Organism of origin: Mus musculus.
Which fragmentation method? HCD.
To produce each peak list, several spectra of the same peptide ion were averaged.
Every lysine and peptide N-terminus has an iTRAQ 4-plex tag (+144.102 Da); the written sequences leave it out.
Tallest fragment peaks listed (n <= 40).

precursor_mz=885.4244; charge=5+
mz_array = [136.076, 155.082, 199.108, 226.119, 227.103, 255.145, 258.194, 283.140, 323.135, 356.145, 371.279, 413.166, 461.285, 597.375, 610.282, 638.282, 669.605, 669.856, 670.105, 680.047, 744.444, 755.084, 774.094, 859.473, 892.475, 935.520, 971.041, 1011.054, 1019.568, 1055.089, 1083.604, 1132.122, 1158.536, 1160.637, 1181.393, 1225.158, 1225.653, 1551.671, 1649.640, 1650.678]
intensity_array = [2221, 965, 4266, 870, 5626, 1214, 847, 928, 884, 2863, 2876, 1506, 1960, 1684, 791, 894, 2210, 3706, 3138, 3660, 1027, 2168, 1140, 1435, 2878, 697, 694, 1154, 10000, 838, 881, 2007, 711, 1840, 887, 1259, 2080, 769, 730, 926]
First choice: LLPEFDDS(+79.97)DYDDVPEEGPGAPASVMTKEEPLPSRVPR
Posterior probability: 0.85
Alternative assignments: other (confidence 0.15)
Modifications: phosphorylation on S8; Elemental formula: C185[13C]6H297N46[15N]2O68PS; Calculated mass: 4422.0858 Da; Intensity explained: 83%; From protein: Arf-GAP with Rho-GAP domain, ANK repeat and PH domain-containing protein 1 (Arap1, Q4LDD4)
Peak labels: 1019.568 y17++; 227.103 internal PE; 199.108 internal PE-CO; 680.047 y17+++; 892.475 y24+++; 371.279 b2+; 356.145 internal PEE; 136.076 immonium Y; 755.084 y20+++; 1225.653 y22++ iso1; 1132.122 y20++; 461.285 y8++; 1160.637 y21++; 597.375 b4+; 413.166 internal PEEG; 859.473 b6+; 1225.158 y22++; 255.145 y2-NH3+; 1011.054 y17-NH3++; 774.094 y21+++; 744.444 b5+; 155.082 internal GP; 283.140 internal GPGA; 1083.604 y19++; 226.119 internal PGA; 258.194 b1+; 1055.089 y18++; 1551.671 b12-H3PO4+; 1649.640 b12+; 1158.536 b9-H3PO4+; 935.520 y15++; 971.041 y16++